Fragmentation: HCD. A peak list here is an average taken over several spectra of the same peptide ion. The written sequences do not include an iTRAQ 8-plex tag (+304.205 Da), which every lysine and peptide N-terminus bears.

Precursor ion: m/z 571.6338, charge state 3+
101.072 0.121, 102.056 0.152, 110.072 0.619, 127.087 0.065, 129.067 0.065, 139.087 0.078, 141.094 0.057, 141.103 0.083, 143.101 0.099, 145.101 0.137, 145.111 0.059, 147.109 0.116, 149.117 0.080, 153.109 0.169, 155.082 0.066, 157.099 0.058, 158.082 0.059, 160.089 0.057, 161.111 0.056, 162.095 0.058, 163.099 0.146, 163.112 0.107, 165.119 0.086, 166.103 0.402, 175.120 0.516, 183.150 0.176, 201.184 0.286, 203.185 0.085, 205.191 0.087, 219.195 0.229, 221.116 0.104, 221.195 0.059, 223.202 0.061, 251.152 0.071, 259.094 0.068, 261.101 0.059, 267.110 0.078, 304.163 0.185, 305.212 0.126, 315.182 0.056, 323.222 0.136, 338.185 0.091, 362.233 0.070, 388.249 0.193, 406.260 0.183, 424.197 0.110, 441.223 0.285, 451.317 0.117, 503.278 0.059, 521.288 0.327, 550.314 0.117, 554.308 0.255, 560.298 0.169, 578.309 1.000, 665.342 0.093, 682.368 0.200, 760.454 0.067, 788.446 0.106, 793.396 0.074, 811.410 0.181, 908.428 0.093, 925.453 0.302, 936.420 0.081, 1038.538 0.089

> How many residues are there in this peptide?
12 residues long.

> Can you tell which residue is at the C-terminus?
That is arginine (R).

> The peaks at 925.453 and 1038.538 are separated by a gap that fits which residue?
gap=113.085; residue=leucine or isoleucine (L/I); residue mass=113.084

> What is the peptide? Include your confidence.
#1 TN[Deamidated]GPLNEQLHER 0.99

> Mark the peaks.
imm. Q 101.072, imm. E 102.056, imm. H 110.072, internal GP-CO 127.087, internal GP 155.082, y1 175.120, y3²⁺ 221.116, internal LH 251.152, internal HE 267.110, y2 304.163, tag ion 305.212, b1 406.260, y3-NH3 424.197, y3 441.223, b2-H2O 503.278, b2 521.288, a3 550.314, y4 554.308, b3-H2O 560.298, b3 578.309, y5-NH3 665.342, y5 682.368, a5 760.454, b5 788.446, y6-H2O 793.396, y6 811.410, y7-NH3 908.428, y7 925.453, y8 1038.538